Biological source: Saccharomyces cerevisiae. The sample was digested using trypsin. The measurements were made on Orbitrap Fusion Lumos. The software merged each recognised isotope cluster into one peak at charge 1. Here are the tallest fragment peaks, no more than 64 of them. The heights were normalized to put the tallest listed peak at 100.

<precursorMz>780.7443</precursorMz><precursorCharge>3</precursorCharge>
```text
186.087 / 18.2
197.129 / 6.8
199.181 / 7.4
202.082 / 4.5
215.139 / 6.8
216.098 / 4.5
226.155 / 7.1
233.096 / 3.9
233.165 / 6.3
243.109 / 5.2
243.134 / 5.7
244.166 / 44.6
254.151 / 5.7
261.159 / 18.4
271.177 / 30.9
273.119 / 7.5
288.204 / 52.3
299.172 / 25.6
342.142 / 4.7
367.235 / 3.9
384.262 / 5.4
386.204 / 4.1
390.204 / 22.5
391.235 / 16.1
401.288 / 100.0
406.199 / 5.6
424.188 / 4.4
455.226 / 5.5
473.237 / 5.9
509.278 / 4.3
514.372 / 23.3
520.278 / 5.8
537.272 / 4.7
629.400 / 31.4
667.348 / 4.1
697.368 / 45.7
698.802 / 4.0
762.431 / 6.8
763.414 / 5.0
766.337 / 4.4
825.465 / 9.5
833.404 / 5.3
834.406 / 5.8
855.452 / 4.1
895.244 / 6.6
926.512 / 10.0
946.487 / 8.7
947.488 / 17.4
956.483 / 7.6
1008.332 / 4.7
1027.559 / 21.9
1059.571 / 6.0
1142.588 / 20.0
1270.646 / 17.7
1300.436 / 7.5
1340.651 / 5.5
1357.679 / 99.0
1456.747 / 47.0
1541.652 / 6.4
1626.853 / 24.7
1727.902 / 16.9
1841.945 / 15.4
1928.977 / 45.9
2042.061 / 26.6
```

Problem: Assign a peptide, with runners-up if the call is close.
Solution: GGAIISNTGLVSQDTTKPYYVR - confident

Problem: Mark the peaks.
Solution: 186.09 b3 | 202.08 internal SN | 216.10 internal NT | 226.16 internal KP | 271.18 a4 | 273.12 internal NTG | 299.17 b4 | 386.20 internal NTGL | 424.19 internal PYY | 697.37 y5 | 825.47 y6 | 855.45 y15-H2O 2+ | 926.51 y7 | 956.48 y17-NH3 2+ | 1027.56 y8 | 1142.59 y9 | 1270.65 y10 | 1340.65 y11-NH3 | 1357.68 y11 | 1456.75 y12 | 1626.85 y14 | 1727.90 y15 | 1841.95 y16 | 1928.98 y17 | 2042.06 y18

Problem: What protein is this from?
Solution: Alcohol O-acetyltransferase 2 (ATF2, P53296), residues 453 to 474.

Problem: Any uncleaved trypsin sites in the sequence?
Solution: Missed sites: 0.

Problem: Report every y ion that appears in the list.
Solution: y5, y6, y7, y8, y9, y10, y11, y12, y14, y15, y16, y17 and y18.